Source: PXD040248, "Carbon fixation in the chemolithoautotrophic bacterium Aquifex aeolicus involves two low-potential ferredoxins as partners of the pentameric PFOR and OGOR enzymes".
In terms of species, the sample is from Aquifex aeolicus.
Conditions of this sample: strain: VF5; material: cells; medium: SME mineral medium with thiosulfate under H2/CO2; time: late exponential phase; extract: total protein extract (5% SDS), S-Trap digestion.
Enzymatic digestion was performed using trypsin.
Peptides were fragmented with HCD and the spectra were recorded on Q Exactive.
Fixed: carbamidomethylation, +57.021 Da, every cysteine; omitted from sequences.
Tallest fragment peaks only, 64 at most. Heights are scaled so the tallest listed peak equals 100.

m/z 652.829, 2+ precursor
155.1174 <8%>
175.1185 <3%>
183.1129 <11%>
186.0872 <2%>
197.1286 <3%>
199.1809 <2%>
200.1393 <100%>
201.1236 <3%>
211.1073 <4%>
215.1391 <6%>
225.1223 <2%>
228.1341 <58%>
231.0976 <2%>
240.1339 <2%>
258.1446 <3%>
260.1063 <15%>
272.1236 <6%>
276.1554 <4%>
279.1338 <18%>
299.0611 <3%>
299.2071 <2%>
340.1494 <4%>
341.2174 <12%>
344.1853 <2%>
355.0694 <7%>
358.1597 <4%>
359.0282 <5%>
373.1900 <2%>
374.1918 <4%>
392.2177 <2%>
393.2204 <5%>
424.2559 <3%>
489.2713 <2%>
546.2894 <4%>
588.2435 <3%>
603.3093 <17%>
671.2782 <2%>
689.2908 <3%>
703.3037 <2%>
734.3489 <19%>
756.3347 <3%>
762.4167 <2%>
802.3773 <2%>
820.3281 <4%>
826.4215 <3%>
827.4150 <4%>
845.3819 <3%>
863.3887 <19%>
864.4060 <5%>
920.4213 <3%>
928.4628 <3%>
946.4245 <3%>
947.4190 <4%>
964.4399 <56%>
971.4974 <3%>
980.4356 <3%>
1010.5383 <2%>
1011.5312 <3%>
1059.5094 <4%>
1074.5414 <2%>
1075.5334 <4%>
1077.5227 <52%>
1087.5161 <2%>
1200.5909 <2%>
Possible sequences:
* NIITEMGGNVEK (prob. 0.99)
Explained intensity: 69% | Bond coverage: 8 of 11 | Observed mass: 1303.643 Da | Residues the ladder does not order: N1-I2, N9-V10, E11-K12
Peak annotations: 197.1286 is IT-H2O internal | 200.1393 is a2+ | 211.1073 is b2-NH3+ | 215.1391 is IT internal | 228.1341 is b2+ | 231.0976 is TE internal | 258.1446 is y2-H2O+ | 276.1554 is y2+ | 341.2174 is b3+ | 424.2559 is b4-H2O+ | 489.2713 is y4+ | 546.2894 is y5+ | 603.3093 is y6+ | 734.3489 is y7+ | 845.3819 is y8-H2O+ | 863.3887 is y8+ | 946.4245 is y9-H2O+ | 947.4190 is y9-NH3+ | 964.4399 is y9+ | 1059.5094 is y10-H2O+ | 1077.5227 is y10+